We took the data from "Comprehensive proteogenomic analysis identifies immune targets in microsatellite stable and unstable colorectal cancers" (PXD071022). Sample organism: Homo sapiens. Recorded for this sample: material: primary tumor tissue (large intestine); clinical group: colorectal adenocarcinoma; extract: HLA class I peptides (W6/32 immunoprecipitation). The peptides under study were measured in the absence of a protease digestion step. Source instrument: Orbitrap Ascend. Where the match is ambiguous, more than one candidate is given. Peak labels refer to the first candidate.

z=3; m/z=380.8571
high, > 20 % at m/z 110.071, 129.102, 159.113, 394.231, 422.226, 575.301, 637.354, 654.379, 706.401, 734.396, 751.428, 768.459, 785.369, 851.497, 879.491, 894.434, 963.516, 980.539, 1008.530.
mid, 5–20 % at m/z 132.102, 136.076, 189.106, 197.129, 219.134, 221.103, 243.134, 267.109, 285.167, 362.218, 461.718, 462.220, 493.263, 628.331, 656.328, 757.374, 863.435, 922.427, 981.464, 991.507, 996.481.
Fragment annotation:
132.102,y1 +L
219.134,y2 +S
285.167,b2 +RQ
422.226,b3 +H
493.263,b4 +A
656.328,b5 +Y
785.369,b6 +E
922.427,b7 +H
461.718,b7++
394.231,a3
628.331,a5
757.374,a6
894.434,a7
110.071,H immonium
136.076,Y immonium
Hits:
1. RQHAYEHSL (almost certain, 99%)
Modifications: none
Formula: C49H73N17O15
Precursor mass error: +2.0 ppm
Backbone bonds with an ion: 7 of 8
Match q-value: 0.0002
Protein match: Perilipin-3 (PLIN3, O60664)
Residues: 247-255
Species: Homo sapiens
Residues whose order the peaks leave open: R1-Q2